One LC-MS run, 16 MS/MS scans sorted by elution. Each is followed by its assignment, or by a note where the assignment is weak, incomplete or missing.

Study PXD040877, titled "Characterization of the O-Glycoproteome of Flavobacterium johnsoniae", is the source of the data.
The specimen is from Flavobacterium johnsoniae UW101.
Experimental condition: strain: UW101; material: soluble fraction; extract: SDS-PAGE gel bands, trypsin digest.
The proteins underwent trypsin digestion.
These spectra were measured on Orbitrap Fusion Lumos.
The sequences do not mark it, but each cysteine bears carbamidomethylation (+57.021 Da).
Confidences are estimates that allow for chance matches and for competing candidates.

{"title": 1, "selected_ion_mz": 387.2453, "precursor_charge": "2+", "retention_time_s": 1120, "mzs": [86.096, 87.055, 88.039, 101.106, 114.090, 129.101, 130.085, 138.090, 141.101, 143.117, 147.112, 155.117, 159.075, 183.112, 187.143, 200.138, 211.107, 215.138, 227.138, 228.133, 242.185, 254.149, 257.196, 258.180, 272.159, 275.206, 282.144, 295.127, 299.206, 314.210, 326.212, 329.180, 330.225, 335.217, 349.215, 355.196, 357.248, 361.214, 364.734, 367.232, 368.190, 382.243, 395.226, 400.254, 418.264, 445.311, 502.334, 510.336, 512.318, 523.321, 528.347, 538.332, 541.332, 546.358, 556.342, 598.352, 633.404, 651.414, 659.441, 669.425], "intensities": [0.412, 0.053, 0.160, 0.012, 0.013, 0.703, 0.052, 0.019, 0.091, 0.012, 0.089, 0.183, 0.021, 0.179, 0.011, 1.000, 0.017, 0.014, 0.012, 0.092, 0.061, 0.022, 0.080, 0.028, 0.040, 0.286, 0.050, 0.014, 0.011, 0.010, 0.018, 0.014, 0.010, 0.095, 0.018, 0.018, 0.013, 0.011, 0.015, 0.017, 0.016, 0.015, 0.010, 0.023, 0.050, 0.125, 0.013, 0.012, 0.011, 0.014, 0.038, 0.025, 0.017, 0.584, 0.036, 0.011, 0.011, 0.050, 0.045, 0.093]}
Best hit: NITGIKK
Probability correct: 0.80
Close rivals: anything else 0.20
Peaks accounted for: 86.096 is immonium L/I | 87.055 is a1 | 101.106 is immonium K | 129.101 is y1-H2O | 130.085 is y1-NH3 | 147.112 is y1 | 159.075 is int. TG | 187.143 is int. IT-CO | 200.138 is a2 | 211.107 is b2-NH3 | 215.138 is int. IT | 228.133 is b2 | 242.185 is int. IK | 254.149 is int. ITG-H2O | 257.196 is y2-H2O | 258.180 is y2-NH3 | 272.159 is int. ITG | 275.206 is y2 | 299.206 is int. GIK | 329.180 is b3 | 330.225 is y6^2 | 368.190 is b4-H2O | 400.254 is int. TGIK | 445.311 is y4 | 528.347 is y5-H2O | 546.358 is y5 | 659.441 is y6

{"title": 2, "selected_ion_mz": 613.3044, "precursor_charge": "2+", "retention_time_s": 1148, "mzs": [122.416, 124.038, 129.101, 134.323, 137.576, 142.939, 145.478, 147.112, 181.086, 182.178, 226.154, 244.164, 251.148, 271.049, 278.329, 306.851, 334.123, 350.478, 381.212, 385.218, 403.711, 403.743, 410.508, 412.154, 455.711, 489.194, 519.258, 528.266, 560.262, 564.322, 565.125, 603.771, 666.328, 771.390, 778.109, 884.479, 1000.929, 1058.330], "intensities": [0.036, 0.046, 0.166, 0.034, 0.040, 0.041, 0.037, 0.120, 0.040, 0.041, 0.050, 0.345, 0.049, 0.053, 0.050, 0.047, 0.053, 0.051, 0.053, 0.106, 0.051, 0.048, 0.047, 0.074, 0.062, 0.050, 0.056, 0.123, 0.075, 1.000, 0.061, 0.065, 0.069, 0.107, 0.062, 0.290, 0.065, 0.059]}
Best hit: unassigned

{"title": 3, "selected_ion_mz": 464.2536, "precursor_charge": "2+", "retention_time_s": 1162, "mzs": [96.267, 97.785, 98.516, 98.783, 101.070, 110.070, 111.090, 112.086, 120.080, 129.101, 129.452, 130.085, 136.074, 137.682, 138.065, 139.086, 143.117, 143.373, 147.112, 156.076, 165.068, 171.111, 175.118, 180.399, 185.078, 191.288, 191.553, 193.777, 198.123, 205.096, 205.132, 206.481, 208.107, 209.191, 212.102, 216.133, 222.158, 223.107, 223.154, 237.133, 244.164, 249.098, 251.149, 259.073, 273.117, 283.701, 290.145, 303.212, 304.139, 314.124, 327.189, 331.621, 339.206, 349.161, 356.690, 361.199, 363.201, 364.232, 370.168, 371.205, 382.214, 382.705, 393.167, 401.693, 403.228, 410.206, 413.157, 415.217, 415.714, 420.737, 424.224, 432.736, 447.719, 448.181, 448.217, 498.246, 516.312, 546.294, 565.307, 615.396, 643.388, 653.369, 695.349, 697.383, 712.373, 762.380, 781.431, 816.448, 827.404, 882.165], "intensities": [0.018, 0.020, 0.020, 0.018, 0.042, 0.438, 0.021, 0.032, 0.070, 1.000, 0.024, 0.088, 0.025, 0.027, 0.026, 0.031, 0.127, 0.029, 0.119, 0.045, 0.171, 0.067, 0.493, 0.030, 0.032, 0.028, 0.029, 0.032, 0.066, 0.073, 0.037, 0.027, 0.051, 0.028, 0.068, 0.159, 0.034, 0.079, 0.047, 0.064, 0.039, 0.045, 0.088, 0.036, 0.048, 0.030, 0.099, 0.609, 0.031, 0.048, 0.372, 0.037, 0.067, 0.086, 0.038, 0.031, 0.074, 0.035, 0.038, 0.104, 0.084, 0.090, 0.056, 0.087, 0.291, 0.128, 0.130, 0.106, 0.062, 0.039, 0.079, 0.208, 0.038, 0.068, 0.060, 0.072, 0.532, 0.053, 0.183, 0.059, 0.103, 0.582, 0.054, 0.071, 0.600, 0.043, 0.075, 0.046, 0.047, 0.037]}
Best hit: SKFFDKR
Probability correct: 0.65
Close rivals: anything else 0.35
Peaks accounted for: 112.086 is immonium R-NH3 | 120.080 is immonium F | 175.118 is y1 | 198.123 is b2-H2O | 216.133 is b2 | 303.212 is y2 | 356.690 is y5^2 | 363.201 is b3 | 420.737 is y6^2 | 565.307 is y4 | 695.349 is y5-NH3 | 712.373 is y5
Probable second peptide in the scan: M(ox)QHIIDR/2 at m/z 464.73, with 290.145 is y2 | 403.228 is y3 | 413.157 is b3 | 516.312 is y4 | 653.369 is y5 | 781.431 is y6

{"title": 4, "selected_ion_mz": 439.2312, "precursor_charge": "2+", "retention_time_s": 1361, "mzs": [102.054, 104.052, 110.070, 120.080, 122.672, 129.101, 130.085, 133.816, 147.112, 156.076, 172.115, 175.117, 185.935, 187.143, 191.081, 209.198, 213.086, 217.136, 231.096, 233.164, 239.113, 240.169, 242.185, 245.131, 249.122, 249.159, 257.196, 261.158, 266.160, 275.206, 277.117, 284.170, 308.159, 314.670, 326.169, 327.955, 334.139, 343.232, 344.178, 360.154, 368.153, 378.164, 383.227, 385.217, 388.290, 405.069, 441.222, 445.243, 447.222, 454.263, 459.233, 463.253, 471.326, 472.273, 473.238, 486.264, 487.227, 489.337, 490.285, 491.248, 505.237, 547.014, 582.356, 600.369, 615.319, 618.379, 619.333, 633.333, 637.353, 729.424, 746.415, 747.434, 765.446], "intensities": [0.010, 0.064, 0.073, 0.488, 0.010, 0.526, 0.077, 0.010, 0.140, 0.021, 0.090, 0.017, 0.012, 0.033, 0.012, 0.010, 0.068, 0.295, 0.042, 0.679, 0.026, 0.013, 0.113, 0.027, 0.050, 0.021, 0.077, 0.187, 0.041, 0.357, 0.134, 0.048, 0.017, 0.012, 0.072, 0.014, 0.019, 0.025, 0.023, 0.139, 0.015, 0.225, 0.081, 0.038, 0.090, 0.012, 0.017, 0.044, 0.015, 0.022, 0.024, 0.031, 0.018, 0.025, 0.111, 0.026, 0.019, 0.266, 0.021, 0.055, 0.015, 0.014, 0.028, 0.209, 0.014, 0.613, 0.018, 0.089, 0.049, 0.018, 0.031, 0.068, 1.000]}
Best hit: MIFTTHK
Probability correct: 0.95
Molecular formula: C40H64N10O10S; Calculated mass: 876.4528 Da; Error: -5.6 ppm; Cleavages seen: 6 of 6
Peaks accounted for: 104.052 is immonium M | 110.070 is immonium H | 120.080 is immonium F | 129.101 is y1-H2O | 130.085 is y1-NH3 | 147.112 is y1 | 217.136 is a2 | 245.131 is b2 | 266.160 is y2-H2O | 284.170 is y2 | 385.217 is y3 | 486.264 is y4 | 615.319 is y5-H2O | 633.333 is y5 | 746.415 is y6
Probable second peptide in the scan: IFETIKK/2 at m/z 439.77, with 261.158 is b2 | 275.206 is y2 | 388.290 is y3 | 489.337 is y4 | 491.248 is b4 | 618.379 is y5 | 765.446 is y6

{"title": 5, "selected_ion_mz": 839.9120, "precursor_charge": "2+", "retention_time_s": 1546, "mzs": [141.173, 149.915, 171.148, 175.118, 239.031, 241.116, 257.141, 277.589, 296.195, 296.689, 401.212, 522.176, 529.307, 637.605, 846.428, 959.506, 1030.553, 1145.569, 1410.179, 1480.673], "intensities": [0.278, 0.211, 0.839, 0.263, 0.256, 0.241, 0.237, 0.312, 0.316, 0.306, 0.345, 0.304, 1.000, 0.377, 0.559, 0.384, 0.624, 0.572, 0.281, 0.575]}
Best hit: not identified

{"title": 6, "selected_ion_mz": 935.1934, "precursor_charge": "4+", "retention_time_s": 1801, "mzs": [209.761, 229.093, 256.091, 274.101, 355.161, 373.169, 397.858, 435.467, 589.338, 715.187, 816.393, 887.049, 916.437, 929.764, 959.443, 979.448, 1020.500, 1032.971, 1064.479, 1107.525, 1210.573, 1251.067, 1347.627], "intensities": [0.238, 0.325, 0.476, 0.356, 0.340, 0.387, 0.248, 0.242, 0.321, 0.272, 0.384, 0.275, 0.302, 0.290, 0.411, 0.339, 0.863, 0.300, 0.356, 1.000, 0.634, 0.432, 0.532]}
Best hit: GESVIKDENGNITEIHVTYDTDSLSGSGTEASQRK
Probability correct: 0.60
Close rivals: anything else 0.40
Peaks accounted for: 256.091 is b3-H2O | 274.101 is b3 | 355.161 is b4-H2O | 373.169 is b4 | 589.338 is y5 | 1020.500 is y10 | 1107.525 is y11 | 1251.067 is b23-NH3^2

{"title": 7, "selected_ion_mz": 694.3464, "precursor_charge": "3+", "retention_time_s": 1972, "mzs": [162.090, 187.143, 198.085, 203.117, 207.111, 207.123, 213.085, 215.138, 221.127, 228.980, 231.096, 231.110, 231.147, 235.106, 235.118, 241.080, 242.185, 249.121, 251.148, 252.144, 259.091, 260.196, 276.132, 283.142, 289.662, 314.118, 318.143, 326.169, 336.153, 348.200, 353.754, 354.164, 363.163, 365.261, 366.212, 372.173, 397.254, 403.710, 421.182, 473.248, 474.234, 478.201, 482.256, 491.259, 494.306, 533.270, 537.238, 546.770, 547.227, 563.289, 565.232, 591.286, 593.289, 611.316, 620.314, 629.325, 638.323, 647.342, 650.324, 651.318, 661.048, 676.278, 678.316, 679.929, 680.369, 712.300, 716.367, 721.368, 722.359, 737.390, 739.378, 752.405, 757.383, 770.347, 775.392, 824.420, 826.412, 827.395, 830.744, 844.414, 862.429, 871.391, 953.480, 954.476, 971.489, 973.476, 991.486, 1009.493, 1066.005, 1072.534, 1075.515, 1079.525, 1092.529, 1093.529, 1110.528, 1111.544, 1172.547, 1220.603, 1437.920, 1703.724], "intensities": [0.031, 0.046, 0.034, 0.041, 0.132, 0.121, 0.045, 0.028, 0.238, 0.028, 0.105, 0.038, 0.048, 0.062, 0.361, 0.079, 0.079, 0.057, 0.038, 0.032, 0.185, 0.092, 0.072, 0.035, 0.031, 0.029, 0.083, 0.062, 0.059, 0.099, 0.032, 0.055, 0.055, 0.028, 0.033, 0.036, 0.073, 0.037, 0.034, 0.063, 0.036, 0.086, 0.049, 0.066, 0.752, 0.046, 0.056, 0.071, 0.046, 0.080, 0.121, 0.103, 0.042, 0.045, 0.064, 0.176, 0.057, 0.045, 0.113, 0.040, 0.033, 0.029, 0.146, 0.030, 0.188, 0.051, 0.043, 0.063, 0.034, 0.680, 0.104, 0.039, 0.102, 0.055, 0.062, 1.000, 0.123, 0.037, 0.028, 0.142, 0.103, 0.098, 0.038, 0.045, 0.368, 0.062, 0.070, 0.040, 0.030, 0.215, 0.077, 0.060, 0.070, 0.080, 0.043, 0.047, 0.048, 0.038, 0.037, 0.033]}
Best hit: no reliable match

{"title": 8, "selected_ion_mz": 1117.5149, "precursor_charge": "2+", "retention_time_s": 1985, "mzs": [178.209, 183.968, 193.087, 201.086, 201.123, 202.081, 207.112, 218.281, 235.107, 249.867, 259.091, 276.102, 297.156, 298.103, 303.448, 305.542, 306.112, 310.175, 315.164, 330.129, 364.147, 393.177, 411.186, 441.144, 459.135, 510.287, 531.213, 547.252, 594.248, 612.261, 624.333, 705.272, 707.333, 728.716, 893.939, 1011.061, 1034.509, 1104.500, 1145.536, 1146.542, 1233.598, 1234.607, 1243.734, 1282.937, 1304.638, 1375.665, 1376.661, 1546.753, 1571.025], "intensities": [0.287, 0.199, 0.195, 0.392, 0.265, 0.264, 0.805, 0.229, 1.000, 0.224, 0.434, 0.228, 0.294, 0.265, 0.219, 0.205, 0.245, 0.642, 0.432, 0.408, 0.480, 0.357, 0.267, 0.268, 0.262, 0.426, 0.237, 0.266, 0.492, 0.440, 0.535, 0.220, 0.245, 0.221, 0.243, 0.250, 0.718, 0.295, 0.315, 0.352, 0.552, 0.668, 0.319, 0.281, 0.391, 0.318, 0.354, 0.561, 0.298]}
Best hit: not identified

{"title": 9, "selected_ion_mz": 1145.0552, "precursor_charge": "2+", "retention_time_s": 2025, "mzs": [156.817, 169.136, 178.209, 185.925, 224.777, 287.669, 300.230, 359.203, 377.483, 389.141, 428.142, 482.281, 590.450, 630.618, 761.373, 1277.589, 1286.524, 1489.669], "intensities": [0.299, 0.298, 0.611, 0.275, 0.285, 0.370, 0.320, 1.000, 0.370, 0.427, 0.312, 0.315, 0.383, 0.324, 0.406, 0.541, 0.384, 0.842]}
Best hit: QVLLTSSAPDLSNSDVQETER
Probability correct: 0.60
Close rivals: anything else 0.40
Peaks accounted for: 761.373 is y6 | 1277.589 is y11 | 1489.669 is y13

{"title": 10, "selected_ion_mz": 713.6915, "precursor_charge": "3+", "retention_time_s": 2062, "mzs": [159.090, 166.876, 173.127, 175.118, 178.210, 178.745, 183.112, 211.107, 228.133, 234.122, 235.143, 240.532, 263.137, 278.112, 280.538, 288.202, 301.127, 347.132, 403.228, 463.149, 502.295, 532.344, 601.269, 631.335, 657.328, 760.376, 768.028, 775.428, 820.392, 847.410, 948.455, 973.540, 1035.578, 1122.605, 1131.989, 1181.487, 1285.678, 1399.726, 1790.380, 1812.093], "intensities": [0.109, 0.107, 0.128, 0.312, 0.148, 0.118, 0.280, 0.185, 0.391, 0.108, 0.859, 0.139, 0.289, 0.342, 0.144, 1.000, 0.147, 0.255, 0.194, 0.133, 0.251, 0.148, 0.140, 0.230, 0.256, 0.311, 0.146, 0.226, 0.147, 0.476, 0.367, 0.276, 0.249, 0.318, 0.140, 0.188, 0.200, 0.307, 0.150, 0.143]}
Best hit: YVYNSINYSFIQDASVKK
Probability correct: 0.90
Molecular formula: C99H147N23O30; Calculated mass: 2138.0684 Da; Error: -7.4 ppm; Cleavages seen: 7 of 17
Peaks accounted for: 235.143 is a2 | 263.137 is b2 | 532.344 is y5 | 775.428 is y7 | 1035.578 is y9 | 1122.605 is y10 | 1285.678 is y11 | 1399.726 is y12

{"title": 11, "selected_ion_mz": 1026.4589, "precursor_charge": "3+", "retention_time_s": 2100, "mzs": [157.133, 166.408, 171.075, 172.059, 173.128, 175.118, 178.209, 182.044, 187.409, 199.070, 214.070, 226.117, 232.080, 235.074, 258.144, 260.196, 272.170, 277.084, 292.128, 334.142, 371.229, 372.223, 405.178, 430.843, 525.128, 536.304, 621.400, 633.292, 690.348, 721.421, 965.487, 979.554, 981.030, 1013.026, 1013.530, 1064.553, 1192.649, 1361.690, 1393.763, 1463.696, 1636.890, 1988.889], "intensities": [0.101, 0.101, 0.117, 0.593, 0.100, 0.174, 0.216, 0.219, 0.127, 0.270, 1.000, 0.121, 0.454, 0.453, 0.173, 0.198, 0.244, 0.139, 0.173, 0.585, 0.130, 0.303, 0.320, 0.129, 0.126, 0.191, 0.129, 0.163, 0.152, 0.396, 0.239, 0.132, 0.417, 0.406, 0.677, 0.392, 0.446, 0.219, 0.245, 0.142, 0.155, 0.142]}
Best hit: no confident match

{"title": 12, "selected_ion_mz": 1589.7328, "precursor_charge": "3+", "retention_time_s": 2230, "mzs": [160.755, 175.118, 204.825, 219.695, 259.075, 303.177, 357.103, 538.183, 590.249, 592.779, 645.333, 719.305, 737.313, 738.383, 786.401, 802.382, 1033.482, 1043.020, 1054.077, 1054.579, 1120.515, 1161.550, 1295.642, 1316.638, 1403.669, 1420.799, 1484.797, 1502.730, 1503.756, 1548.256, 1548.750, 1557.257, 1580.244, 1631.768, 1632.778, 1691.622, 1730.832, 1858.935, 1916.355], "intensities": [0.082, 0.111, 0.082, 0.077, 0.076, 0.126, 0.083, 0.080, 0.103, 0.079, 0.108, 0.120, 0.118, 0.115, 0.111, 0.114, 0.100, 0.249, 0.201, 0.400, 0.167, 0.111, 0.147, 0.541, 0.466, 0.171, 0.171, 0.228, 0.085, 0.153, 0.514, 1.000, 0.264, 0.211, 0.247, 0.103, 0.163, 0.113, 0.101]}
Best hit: no confident match

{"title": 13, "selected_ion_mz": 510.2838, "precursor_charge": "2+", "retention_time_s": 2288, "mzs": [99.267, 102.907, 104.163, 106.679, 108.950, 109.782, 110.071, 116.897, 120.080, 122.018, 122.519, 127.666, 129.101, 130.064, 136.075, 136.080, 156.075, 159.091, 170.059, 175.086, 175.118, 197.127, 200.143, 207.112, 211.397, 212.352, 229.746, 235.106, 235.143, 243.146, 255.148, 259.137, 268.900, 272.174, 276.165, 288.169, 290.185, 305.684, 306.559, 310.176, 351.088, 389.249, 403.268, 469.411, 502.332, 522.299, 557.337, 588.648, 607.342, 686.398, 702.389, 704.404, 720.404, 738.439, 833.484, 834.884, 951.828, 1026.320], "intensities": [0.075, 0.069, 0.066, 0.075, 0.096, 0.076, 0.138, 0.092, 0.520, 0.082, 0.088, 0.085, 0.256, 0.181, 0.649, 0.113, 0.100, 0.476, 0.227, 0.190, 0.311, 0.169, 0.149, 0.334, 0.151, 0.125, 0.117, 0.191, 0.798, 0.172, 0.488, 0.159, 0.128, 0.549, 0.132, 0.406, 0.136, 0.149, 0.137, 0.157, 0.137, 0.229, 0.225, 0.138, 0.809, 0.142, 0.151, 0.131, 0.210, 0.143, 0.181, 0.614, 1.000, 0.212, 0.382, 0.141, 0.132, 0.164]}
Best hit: no peptide assigned

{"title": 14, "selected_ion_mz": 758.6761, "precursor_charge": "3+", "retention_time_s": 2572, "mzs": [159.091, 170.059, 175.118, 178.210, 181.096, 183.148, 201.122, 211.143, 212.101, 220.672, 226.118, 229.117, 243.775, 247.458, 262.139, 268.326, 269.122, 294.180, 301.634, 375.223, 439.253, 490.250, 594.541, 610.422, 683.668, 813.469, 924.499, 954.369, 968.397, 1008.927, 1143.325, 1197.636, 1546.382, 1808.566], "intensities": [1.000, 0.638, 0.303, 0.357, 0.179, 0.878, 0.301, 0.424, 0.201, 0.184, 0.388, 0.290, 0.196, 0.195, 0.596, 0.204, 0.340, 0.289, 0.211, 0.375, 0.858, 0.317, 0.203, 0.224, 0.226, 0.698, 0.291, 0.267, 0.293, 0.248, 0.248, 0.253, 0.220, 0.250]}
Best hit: none found

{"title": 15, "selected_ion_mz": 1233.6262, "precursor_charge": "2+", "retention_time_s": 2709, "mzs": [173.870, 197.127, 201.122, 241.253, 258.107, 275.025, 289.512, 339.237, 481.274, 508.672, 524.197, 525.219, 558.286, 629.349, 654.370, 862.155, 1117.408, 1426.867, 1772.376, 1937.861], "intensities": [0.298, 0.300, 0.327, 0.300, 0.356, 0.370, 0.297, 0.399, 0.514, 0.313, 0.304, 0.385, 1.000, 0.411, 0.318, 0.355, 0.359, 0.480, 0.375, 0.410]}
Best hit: none found

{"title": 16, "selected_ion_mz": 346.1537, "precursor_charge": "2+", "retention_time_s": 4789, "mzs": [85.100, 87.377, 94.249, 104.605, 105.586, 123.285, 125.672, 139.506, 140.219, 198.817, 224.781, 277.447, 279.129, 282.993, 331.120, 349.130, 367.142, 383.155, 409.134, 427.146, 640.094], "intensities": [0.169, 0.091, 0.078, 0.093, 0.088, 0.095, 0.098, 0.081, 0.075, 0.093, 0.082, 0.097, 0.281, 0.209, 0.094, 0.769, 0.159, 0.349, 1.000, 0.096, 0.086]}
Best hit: no reliable match